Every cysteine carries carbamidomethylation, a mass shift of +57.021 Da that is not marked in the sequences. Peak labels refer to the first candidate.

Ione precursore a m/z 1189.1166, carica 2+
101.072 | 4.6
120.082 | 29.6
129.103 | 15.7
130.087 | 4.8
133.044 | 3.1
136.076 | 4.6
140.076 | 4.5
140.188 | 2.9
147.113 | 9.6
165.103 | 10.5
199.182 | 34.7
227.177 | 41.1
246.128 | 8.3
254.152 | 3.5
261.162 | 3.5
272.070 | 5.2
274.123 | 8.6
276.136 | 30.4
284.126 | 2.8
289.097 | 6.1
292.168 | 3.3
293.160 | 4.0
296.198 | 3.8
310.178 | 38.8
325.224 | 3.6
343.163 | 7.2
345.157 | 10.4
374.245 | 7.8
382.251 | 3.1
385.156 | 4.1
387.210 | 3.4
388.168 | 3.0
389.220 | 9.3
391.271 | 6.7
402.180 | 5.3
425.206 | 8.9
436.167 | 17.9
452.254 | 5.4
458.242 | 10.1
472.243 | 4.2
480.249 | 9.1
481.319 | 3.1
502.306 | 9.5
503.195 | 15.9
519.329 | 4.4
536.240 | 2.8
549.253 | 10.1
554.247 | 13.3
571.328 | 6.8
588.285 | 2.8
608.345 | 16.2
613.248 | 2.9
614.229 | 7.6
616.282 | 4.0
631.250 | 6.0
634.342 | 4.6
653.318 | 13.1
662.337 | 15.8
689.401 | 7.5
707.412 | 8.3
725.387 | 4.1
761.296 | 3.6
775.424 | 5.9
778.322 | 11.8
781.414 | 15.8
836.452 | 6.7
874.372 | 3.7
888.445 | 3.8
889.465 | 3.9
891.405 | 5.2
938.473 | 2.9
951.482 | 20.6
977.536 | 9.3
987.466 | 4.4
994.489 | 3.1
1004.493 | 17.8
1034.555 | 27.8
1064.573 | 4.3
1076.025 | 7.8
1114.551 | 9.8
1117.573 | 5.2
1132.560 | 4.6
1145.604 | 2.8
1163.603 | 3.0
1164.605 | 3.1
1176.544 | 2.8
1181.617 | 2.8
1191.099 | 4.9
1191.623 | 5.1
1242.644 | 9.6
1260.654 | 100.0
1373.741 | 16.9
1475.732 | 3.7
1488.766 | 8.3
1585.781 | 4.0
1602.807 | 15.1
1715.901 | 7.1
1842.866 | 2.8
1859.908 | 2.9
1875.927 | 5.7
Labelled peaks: 147.113 is y1, 310.178 is y2, 425.206 is y3, 554.247 is y4, 653.318 is y5, 781.414 is y6, 977.536 is y8, 1034.555 is y9, 1163.603 is y10, 1260.654 is y11, 1373.741 is y12, 1488.766 is y13, 1602.807 is y14, 1715.901 is y15, 1875.927 is y16, 938.473 is y16++, 1076.025 is y18++, 227.177 is b2, 374.245 is b3, 502.306 is b4, 662.337 is b5, 775.424 is b6, 889.465 is b7, 1004.493 is b8, 1117.573 is b9, 129.103 is y1-H2O, 130.087 is y1-NH3, 292.168 is y2-H2O, 536.240 is y4-H2O, 1242.644 is y11-H2O, 1585.781 is y14-NH3, 987.466 is b8-NH3, 199.182 is a2, 634.342 is a5, 246.128 is internal-CI-CO, 254.152 is internal-GPV, 261.162 is internal-IF, 274.123 is internal-CI, 276.136 is internal-FQ, 284.126 is internal-PEG, 289.097 is internal-QC, 325.224 is internal-PVK, 343.163 is internal-IND, 388.168 is internal-CIN, 389.220 is internal-IFQ, 402.180 is internal-QCI, 436.167 is internal-FQC, 472.243 is internal-KVED, 480.249 is internal-PEGPV, 503.195 is internal-CIND, 549.253 is internal-IFQC, 608.345 is internal-PEGPVK, 101.072 is imm Q, 120.082 is imm F, 133.044 is imm C(cam), 136.076 is imm Y, 1164.605 is y10 M+1
Likeliest peptide: IIFQCINDIPEGPVKVEDYK
Confidence: 99%
Lower-ranked matches: none
Modified residues: only the fixed ones
Molecular formula: C108H169N25O33S
Intensity explained: 75%
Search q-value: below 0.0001

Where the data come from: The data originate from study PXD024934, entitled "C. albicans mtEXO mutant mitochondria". Sample source (organism): Candida albicans. Experimental condition: material: isolated mitochondria; extract: FASP trypsin digest. Digestion: trypsin. Fragment spectra were generated by HCD and measured on LTQ Orbitrap Elite.